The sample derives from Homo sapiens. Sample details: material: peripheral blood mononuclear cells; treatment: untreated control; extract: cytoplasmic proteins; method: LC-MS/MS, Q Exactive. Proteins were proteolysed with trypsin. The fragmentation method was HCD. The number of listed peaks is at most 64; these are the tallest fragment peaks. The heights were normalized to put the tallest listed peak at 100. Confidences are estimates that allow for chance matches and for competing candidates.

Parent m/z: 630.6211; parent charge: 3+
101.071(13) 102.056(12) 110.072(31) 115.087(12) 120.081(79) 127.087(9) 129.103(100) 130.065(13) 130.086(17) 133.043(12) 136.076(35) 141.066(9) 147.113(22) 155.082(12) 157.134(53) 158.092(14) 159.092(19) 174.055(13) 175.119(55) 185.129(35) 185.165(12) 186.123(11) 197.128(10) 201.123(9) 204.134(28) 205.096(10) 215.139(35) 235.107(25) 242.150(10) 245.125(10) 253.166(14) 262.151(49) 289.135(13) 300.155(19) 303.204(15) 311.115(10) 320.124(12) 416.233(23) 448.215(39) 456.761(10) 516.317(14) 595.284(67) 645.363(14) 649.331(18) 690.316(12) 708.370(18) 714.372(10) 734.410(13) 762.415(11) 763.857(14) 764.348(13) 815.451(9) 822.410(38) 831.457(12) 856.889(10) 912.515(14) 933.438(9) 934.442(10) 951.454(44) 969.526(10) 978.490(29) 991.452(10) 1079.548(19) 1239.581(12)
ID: IADFGM[Oxidation]C[Carbamidomethyl]KENIFGESR
Probability: 99%
Lower-ranked matches: none found
Elemental formula: C80H124N22O27S2
Intensity explained: 46%
Source protein: Protein kinase C delta type (PRKCD, Q05655)
Location: 489-504
Species: Homo sapiens
Matched peaks:
102.056	Imm-E
120.081	Imm-F
133.043	Imm-C(cam)
157.134	a2
158.092	y1-NH3
175.119	y1
185.129	b2
205.096	int(FG)
245.125	y2-NH3
262.151	y2
289.135	int(C[Carbamidomethyl]K)
300.155	b3
320.124	int(DFG)
448.215	y4
595.284	y5
708.370	y6
822.410	y7
933.438	y8-H2O
934.442	y8-H2O isotope
951.454	y8
1079.548	y9
1239.581	y10